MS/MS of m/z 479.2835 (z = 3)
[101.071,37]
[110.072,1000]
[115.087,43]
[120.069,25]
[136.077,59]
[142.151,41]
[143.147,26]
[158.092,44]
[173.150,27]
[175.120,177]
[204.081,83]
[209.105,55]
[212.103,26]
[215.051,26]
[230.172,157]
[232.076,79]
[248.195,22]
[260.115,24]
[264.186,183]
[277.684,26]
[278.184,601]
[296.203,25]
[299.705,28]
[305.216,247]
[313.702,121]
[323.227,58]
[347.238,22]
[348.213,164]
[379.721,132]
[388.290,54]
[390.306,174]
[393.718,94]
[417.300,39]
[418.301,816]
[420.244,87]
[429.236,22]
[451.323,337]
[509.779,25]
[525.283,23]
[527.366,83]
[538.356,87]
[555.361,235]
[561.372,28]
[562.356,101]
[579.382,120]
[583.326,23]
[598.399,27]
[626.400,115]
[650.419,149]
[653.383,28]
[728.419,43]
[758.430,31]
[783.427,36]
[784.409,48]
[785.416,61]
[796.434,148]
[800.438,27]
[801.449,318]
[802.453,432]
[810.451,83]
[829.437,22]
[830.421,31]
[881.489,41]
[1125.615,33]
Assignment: (+304.21)-LHAC(+57.02)AQK(+304.21)
Confidence in the match: 0.99
Modified residues: a TMTpro tag on the N-terminus, carbamidomethylation on C4 and a TMTpro tag on K7
Molecular formula: C50[13C]14H108N14[15N]4O16S
Theoretical neutral mass: 1434.8262 Da
Error: +1.7 ppm
Matched intensity: 62%
Cleavages seen: 6 of 6
Protein match: Noelin-2 (Olfm2, Q8BM13)
Protein positions: 180-186
Protein's organism: Mus musculus
Order taken from the database: none
Identified fragments:
immonium Q 101.071
immonium H 110.072
internal AC(+57.02)-CO 204.081
internal HA 209.105
internal AC(+57.02) 232.076
b(2)^2 278.184
tag ion 305.216
b(3)^2 313.702
a(1) 390.306
b(4)^2 393.718
b(1) 418.301
b(5)^2 429.236
y(1) 451.323
y(6)^2 509.779
a(2) 527.366
b(2) 555.361
y(2)-H2O 561.372
y(2)-NH3 562.356
y(2) 579.382
a(3) 598.399
b(3) 626.400
y(3) 650.419
y(4) 810.451
y(5) 881.489

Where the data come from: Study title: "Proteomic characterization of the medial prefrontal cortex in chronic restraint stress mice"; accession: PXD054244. The sample under study is from Mus musculus. Sample conditions: material: medial prefrontal cortex. The protease here was trypsin. Instrument for these spectra: Orbitrap Fusion Lumos.